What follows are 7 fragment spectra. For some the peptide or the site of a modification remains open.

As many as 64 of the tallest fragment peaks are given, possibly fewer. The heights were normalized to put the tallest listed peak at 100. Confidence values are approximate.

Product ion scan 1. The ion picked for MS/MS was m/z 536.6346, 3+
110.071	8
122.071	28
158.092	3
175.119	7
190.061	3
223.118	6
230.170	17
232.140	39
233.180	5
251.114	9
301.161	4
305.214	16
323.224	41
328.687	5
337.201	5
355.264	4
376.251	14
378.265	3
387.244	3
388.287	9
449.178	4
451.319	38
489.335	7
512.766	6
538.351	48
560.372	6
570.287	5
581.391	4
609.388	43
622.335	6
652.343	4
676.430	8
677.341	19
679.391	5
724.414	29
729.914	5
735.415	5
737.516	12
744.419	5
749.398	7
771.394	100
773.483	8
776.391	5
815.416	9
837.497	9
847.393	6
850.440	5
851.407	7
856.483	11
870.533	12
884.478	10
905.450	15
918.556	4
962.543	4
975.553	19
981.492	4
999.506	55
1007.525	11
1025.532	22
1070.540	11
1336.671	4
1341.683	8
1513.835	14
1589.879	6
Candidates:
1) (tmtpro)-HP(ox)TDLDASK(tmtpro), tentative
2) (tmtpro)-H(ox)PTDLDASK(tmtpro), doubtful
Measured neutral mass: 1606.882 Da
Explained peaks, assuming the first: y1 451.32 | y2 538.35 | y3 609.39 | y4 724.41 | y5 837.50 | b3++ 328.69 | b4 771.39 | b5 884.48 | b6 999.51 | b7 1070.54 | b6-H2O 981.49 | b8-H2O++ 570.29 | a5 856.48 | imm(H) 110.07 | cleaved tag 305.21

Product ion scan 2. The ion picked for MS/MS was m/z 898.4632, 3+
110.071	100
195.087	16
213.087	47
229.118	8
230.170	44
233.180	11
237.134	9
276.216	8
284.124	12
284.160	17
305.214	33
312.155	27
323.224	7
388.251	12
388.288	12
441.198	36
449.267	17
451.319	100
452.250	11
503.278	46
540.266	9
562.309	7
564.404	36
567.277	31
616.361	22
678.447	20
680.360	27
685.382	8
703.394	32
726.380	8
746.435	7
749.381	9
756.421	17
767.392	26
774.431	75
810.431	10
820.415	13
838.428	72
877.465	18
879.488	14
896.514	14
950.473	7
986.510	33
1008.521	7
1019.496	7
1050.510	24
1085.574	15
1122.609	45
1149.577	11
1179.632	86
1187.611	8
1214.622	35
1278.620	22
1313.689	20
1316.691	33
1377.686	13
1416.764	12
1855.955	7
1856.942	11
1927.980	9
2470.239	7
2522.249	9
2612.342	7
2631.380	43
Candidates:
1) (tmtpro)-M(ox)DISAPDVEVHGPEW(diox)NLK(tmtpro), fairly confident
Formula: C106[13C]14H187N25[15N]4O38S; Share of listed intensity explained: 79%; Taxon: Mus musculus; Measured neutral mass: 2692.368 Da
Explained peaks: y1 451.32 | y2 564.40 | y3 678.45 | y4 896.51 | y6 1122.61 | y7 1179.63 | y8 1316.69 | y13 1855.96 | b1 452.25 | b2 567.28 | b3 680.36 | b4 767.39 | b5 838.43 | b7 1050.51 | b8 1149.58 | b9 1278.62 | b10 1377.69 | y4-NH3 879.49 | b2-CH4SO 503.28 | b3-CH4SO 616.36 | b4-CH4SO 703.39 | b4-H2O 749.38 | b5-CH4SO 774.43 | b5-H2O 820.42 | b7-CH4SO 986.51 | b8-CH4SO 1085.57 | b9-CH4SO 1214.62 | b10-CH4SO 1313.69 | a5 810.43 | int HG 195.09 | int PD 213.09 | int DI 229.12 | int VH 237.13 | int APD 284.12 | int PDV 312.16 | int PDVE 441.20 | int PDVEV 540.27 | imm(H) 110.07 | cleaved tag 305.21

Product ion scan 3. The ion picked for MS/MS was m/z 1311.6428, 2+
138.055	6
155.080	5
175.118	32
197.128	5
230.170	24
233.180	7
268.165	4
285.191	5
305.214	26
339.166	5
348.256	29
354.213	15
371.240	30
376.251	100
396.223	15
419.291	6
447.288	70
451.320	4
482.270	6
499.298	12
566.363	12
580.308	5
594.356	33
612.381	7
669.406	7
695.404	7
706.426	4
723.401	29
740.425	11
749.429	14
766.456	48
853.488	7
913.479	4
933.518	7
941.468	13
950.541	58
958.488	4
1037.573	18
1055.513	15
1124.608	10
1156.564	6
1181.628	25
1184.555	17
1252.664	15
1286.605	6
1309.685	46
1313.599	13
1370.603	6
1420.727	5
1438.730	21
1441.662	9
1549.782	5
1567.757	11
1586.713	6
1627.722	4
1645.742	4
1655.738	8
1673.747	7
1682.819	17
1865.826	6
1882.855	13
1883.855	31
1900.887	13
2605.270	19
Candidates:
1) (tmtpro)-AAFEW(diox)NEEGAGSSPSPGLQPVR, fairly confident
Formula: C108[13C]7H173N29[15N]2O39; Share of listed intensity explained: 81%; Taxon: Mus musculus; Measured neutral mass: 2621.271 Da
Explained peaks: y1 175.12 | y3 371.24 | y4 499.30 | y5 612.38 | y6 669.41 | y7 766.46 | y8 853.49 | y9 950.54 | y10 1037.57 | y11 1124.61 | y12 1181.63 | y13 1252.66 | y14 1309.69 | y15 1438.73 | y16 1567.76 | b1 376.25 | b2 447.29 | b3 594.36 | b4 723.40 | b5 941.47 | b6 1055.51 | b7 1184.56 | b8 1313.60 | b10 1441.66 | y3-NH3 354.21 | y4-NH3 482.27 | y7-NH3 749.43 | y9-NH3 933.52 | y15-H2O 1420.73 | y18-NH3 1882.86 | a1 348.26 | a2 419.29 | a3 566.36 | a4 695.40 | a5 913.48 | a7 1156.56 | int PG 155.08 | int PV 197.13 | int PGL 268.17 | int PSPG 339.17 | int PGLQ 396.22 | int PSPGLQ 580.31 | cleaved tag 305.21

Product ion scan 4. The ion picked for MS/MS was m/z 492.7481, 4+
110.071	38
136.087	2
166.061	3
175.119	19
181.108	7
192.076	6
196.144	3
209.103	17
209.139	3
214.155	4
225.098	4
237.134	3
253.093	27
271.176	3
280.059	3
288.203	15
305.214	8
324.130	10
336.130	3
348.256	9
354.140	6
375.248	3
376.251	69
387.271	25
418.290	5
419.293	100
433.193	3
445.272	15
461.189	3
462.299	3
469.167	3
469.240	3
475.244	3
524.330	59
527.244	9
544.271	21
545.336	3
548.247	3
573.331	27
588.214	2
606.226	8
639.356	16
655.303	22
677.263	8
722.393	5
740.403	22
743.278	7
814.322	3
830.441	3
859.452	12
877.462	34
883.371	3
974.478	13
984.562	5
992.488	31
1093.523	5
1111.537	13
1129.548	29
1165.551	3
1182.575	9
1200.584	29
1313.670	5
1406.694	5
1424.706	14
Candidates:
1) [+304.2071]-AC[+47.9847]QIAHDHTDHVIR, tentative
Measured neutral mass: 1966.963 Da
Explained peaks: y1 175.12 | y2 288.20 | y3 387.27 | y4 524.33 | y5 639.36 | y6 740.40 | y7 877.46 | y8 992.49 | y9 1129.55 | y10 1200.58 | y11 1313.67 | b1 376.25 | b2 527.24 | b3 655.30 | y2-NH3 271.18 | y6-H2O 722.39 | y7-H2O 859.45 | y8-H2O 974.48 | y9-H2O 1111.54 | y10-H2O 1182.58 | y12-NH3 1424.71 | a1 348.26 | int AH-CO 181.11 | int AH 209.10 | int HV-CO 209.14 | int HD-CO 225.10 | int HV 237.13 | int HD 253.09 | int C[+47.9847]Q 280.06 | int AHD 324.13 | int DHT-H2O 336.13 | int DHT 354.14 | int AHDH 461.19 | int DHTD 469.17 | imm(H) 110.07 | cleaved tag 305.21

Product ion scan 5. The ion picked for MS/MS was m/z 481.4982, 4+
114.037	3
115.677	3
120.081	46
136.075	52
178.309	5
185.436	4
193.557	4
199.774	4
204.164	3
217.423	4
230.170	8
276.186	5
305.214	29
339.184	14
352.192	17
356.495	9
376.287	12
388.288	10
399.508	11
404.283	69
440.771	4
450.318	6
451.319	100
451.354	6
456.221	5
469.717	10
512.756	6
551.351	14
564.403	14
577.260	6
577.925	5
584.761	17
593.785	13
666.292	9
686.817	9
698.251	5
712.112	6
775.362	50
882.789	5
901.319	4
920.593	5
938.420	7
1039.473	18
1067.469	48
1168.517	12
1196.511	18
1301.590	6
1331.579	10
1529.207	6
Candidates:
1) (tmtpro)-VFADYEEYIK(tmtpro) plus a calcium ion in place of two protons (+37.947 Da), site not determined, fairly confident
Taxon: Mus musculus; Measured neutral mass: 1921.964 Da
Explained peaks: y1 451.32 | y2 564.40 | y7 1301.59 | y8++ 686.82 | b1 404.28 | b2 551.35 | b4 775.36 | b5 938.42 | b6 1067.47 | b7 1196.51 | a1 376.29 | a6 1039.47 | a7 1168.52 | imm(F) 120.08 | imm(Y) 136.08 | cleaved tag 305.21

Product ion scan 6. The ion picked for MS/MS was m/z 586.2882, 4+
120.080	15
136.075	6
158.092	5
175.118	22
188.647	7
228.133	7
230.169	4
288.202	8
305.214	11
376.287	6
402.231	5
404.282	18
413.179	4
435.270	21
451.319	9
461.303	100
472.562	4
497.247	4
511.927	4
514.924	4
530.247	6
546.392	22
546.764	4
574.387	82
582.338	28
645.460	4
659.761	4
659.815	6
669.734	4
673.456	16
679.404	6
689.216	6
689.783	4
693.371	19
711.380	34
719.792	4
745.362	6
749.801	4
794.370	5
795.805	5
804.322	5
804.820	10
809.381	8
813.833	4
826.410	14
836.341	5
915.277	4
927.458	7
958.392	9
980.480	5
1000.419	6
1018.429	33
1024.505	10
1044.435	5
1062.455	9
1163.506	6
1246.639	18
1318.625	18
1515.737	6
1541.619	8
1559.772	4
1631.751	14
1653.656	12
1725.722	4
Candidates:
1) (tmtpro)-VGLVQYNSDPTDEFFLR + a calcium ion in place of two protons (+37.947 Da) (site open), fairly confident
Taxon: Mus musculus; Measured neutral mass: 2341.124 Da
Explained peaks: y1 175.12 | y2 288.20 | y3 435.27 | y4 582.34 | y5 711.38 | y6 826.41 | y7 927.46 | y8 1024.51 | y11++ 689.78 | y12 1541.62 | b1 404.28 | b2 461.30 | b3 574.39 | b4 673.46 | b9 1318.63 | b12 1631.75 | y1-NH3 158.09 | y5-H2O 693.37 | y6-NH3 809.38 | a1 376.29 | a3 546.39 | a4 645.46 | int VQ 228.13 | imm(F) 120.08 | imm(Y) 136.08 | cleaved tag 305.21

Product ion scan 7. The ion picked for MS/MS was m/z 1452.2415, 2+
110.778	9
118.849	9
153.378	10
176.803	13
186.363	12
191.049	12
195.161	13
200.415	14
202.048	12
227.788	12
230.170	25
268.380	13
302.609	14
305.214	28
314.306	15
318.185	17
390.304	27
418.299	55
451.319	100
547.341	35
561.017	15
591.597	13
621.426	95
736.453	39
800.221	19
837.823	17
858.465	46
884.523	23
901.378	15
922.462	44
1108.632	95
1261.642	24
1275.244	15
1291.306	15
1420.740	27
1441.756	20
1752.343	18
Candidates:
1) (tmtpro)-IEM(ox)GGNPLENSGFEPGAFDGLK(tmtpro), fairly confident
Formula: C116[13C]14H201N27[15N]4O41S; Share of listed intensity explained: 62%; Taxon: Mus musculus; Measured neutral mass: 2902.468 Da; Termini: one end was not made by the enzyme
Explained peaks: y1 451.32 | y3 621.43 | y4 736.45 | y8 1108.63 | y11 1441.76 | b1 418.30 | b2 547.34 | b6 922.46 | b9 1261.64 | b6-CH4SO 858.47 | a1 390.30 | cleaved tag 305.21

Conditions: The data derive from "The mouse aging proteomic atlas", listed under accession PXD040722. The sample under study is from Mus musculus. The protein sample was treated with trypsin for digestion. MS/MS acquired on Orbitrap Fusion Lumos.